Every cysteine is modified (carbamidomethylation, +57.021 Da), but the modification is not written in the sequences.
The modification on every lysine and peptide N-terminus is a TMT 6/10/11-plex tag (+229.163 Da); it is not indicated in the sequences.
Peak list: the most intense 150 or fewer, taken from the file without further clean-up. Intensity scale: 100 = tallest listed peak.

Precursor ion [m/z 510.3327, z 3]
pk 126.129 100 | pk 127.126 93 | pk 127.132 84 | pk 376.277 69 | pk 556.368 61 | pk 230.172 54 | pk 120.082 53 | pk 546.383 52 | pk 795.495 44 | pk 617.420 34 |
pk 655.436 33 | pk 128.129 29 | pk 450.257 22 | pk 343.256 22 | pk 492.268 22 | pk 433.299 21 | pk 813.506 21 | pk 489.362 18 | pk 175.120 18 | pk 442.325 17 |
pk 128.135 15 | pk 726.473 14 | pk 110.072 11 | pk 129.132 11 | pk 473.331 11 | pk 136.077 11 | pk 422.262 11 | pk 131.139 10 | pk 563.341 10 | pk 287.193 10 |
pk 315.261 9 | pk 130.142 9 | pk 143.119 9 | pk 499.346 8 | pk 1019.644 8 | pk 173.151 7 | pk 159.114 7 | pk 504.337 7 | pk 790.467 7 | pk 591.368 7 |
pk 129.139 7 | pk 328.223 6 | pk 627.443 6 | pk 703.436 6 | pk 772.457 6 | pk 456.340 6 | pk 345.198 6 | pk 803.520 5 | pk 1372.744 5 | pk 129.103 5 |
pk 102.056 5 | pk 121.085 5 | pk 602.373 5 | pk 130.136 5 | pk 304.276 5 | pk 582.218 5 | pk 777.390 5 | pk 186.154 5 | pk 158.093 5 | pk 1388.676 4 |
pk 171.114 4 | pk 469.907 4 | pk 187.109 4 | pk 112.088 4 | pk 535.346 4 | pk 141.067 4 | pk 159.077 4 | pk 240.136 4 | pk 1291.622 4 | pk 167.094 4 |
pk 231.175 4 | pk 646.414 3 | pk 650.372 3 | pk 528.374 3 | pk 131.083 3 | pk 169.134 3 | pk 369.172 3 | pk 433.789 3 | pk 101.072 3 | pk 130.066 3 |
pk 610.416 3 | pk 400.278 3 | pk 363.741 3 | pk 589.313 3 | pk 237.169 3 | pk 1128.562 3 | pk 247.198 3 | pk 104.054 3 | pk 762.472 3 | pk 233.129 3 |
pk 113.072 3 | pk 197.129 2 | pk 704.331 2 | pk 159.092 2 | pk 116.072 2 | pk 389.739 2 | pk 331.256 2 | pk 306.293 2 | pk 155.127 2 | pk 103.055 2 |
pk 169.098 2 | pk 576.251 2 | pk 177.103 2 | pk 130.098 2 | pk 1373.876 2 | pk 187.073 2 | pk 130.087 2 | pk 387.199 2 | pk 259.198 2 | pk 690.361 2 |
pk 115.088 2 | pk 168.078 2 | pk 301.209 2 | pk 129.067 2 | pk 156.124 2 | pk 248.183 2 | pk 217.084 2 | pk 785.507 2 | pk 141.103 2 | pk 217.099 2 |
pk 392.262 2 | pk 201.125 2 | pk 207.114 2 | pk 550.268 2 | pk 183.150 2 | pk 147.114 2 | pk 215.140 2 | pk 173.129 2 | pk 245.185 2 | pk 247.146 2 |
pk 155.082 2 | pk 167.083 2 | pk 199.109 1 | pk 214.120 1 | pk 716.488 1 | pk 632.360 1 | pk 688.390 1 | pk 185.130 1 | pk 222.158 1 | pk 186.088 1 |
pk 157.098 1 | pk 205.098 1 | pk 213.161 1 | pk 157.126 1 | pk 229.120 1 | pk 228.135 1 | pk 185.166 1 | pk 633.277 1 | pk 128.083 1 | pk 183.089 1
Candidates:
* IVNVASVAGLK 0.99
Mods: only the fixed ones; Molecular formula: C64[13C]8H127N15[15N]2O18; Calculated mass: 1527.9754 Da; Share of listed intensity explained: 64%; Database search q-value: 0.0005; Source protein: SDR family oxidoreductase (H16_A1325, Q0KC06); Protein positions: 151-161; Stretches of unproven order: none
Interpreted peaks: 101.07 -> internal AG-CO; 126.13 -> reporter ion; 127.13 -> reporter ion; 127.13 -> reporter ion; 128.13 -> reporter ion; 128.14 -> reporter ion; 129.07 -> internal AG; 129.13 -> reporter ion; 129.14 -> reporter ion; 130.14 -> reporter ion; 130.14 -> reporter ion; 131.08 -> internal AS-CO; 131.14 -> reporter ion; 141.07 -> internal AS-H2O; 143.12 -> internal VA-CO; 159.08 -> internal AS; 159.11 -> internal SV-CO; 169.10 -> internal SV-H2O; 171.11 -> internal VA; 187.11 -> internal SV; 214.12 -> internal VN; 228.14 -> internal VAG; 230.17 -> whole tag; 231.18 -> whole tag isotope; 245.19 -> y2^2+; 315.26 -> a1; 343.26 -> b1; 376.28 -> y1; 442.33 -> b2; 489.36 -> y2; 528.37 -> a3; 546.38 -> y3; 556.37 -> b3; 617.42 -> y4; 627.44 -> a4; 655.44 -> b4; 716.49 -> y5; 726.47 -> b5; 785.51 -> y6-H2O; 795.50 -> b6-H2O; 803.52 -> y6; 813.51 -> b6

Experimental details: The analysed material came from Cupriavidus necator H16. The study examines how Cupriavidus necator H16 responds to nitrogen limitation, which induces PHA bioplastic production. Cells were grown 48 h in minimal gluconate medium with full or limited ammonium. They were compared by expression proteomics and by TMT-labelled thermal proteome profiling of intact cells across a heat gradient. Experimental condition: strain: H16; material: cells. Digestion enzyme: trypsin. What were the spectra measured on? Q Exactive. Fragment m/z values are singly charged equivalents where a charge could be assigned, and as recorded otherwise.